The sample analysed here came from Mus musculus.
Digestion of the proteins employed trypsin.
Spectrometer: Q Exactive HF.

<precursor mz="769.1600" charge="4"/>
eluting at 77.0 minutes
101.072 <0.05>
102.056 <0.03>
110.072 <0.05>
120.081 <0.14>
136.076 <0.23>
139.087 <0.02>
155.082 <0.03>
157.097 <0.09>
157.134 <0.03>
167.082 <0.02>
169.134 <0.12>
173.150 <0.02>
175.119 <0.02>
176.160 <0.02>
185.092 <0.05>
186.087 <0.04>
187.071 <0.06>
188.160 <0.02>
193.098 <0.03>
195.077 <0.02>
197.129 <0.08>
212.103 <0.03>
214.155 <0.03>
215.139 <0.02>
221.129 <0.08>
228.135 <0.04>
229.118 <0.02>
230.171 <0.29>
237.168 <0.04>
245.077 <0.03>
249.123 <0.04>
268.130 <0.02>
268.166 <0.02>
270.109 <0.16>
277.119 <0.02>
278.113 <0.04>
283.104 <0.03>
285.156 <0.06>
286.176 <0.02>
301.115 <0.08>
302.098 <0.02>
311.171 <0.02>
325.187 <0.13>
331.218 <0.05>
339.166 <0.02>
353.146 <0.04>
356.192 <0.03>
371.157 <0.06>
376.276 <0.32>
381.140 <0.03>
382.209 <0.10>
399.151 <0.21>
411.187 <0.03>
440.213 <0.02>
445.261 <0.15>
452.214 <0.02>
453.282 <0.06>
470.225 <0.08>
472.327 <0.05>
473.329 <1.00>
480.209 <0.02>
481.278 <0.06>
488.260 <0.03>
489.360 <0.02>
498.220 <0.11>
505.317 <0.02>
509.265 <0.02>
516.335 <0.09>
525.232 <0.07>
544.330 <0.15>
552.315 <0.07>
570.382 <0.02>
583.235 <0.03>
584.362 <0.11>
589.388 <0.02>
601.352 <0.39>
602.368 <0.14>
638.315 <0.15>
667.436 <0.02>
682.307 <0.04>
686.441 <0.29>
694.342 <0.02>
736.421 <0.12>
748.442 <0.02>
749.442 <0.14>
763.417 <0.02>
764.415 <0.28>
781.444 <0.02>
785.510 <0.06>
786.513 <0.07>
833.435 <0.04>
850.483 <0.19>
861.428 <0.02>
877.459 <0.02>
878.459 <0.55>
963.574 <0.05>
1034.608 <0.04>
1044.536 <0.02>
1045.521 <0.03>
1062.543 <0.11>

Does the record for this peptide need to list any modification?
Yes, namely a TMT 6/10/11-plex tag on the N-terminus and a TMT 6/10/11-plex tag on K25.

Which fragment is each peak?
Imm-Q 101.072 | Imm-E 102.056 | Imm-F 120.081 | Imm-Y 136.076 | int. PG 155.082 | int. VG 157.097 | int. PS-H2O 167.082 | int. VP-CO 169.134 | int. PS 185.092 | int. QG 186.087 | int. VP 197.129 | int. NP 212.103 | int. IT 215.139 | int. TF-CO 221.129 | int. VQ 228.135 | int. EV 229.118 | intact tag 230.171 | y2++ 237.168 | int. DE 245.077 | int. TF 249.123 | int. AIT-H2O 268.166 | int. PGD 270.109 | int. FE 277.119 | int. YN 278.113 | int. VQG 285.156 | int. AIT 286.176 | int. GDE 302.098 | int. PVQ 325.187 | b1 331.218 | int. PSPG 339.166 | int. QGVA 356.192 | y1 376.276 | int. PVQG 382.209 | int. PGDE 399.151 | b2 445.261 | y2 473.329 | int. PVQGV 481.278 | int. PGDEV 498.220 | a3 516.335 | b3 544.330 | int. PVQGVA 552.315 | int. PSPGDE 583.235 | y3-H2O 584.362 | b4 601.352 | y3 602.368 | a5 736.421 | y4 749.442 | b5 764.415 | y5 850.483 | b6-NH3 861.428 | b6 878.459 | y6 963.574 | y7 1034.608 | b8-H2O 1044.536 | b8-NH3 1045.521 | b8 1062.543

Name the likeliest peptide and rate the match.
{"[+229.1629]-TNVGYNPSPGDEVPVQGVAITFEPK[+229.1629]": "90%"}

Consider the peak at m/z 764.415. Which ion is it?
The peak at m/z 764.415 is b5: the first 5 residues (TNVGY), charge 1+.

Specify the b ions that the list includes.
b1, b2, b3, b4, b5, b6 and b8.